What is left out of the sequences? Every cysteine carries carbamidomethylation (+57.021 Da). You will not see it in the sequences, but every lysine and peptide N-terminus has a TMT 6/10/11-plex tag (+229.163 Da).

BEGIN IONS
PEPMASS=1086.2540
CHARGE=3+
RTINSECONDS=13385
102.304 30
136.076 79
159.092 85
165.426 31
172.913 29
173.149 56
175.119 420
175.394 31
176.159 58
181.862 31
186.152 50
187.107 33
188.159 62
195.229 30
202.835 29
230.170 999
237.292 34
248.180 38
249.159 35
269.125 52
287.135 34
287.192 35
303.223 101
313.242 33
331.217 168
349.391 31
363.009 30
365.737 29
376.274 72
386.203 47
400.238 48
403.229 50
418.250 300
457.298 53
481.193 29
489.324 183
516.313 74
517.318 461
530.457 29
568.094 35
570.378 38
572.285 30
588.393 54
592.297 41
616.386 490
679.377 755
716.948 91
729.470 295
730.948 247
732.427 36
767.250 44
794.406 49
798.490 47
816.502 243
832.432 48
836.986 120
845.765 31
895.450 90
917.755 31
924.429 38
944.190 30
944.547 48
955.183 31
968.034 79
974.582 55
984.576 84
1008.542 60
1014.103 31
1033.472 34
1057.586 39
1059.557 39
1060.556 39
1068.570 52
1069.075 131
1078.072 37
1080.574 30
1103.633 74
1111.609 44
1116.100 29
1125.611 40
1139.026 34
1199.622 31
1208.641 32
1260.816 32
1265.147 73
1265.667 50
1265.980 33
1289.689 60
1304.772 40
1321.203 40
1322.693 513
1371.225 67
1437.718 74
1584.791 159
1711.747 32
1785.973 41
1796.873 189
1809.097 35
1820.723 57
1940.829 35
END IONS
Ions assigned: 175.119 is y1 +R; 403.229 is y3 +VE; 516.313 is y4 +L; 679.377 is y5 +Y; 794.406 is y6 +D; 895.450 is y7 +T; 1008.542 is y8 +I; 1208.641 is y10 +SI; 1265.667 is y11 +G; 1322.693 is y12 +G; 1437.718 is y13 +D; 1584.791 is y14 +F; 1796.873 is y16 +PD; 331.217 is b1 +T; 418.250 is b2 +S; 517.318 is b3 +V; 616.386 is b4 +V; 729.470 is b5 +L; 816.502 is b6 +S; 1103.633 is b8 +WT; 730.948 is b9^2 +K; 836.986 is b11^2 +PD; 968.034 is b13^2 +FD; 1068.570 is b16^2 +GGS; 1289.689 is b20^2; 1371.225 is b21^2 +Y; 287.135 is y2-17; 386.203 is y3-17; 400.238 is b2-18; 798.490 is b6-18; 984.576 is b7-18; 1059.557 is b16-18^2; 1116.100 is b17-18^2; 303.223 is a1; 489.324 is a3; 588.393 is a4; 1080.574 is parent-17^3; 187.107 is internal SV; 732.427 is internal SWTK; 136.076 is imm Y; 159.092 is imm W; 230.170 is tag ion
ID: TSVVLSWTKPDFDGGSIITDYLVER
Estimated probability: 99%
Next best: -
PTMs: only the fixed ones
Elemental formula: C143[13C]8H236N32[15N]2O45
Monoisotopic mass: 3255.7433 Da
Precursor mass error: -1.0 ppm
Matched intensity: 75%
Bonds covered: 21 of 24
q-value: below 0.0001
Taxon: Mus musculus
Observed mass: 3255.740 Da
Stretches of unproven order: W7-T8, P10-D11, V23-E24

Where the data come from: This sample is of Mus musculus origin. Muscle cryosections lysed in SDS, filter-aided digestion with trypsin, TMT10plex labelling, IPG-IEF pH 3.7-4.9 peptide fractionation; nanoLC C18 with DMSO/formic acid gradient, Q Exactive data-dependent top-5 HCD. Recorded for this sample: strain: C57BL/6 background; material: tibialis anterior muscle; health: mixed: healthy and Duchenne muscular dystrophy models; time: 16 weeks of age; multiplexed genotypes: wild type, mdx, mdx52 (3 mice each). The digestion used trypsin. Note that the data were acquired on Q Exactive with HCD fragmentation.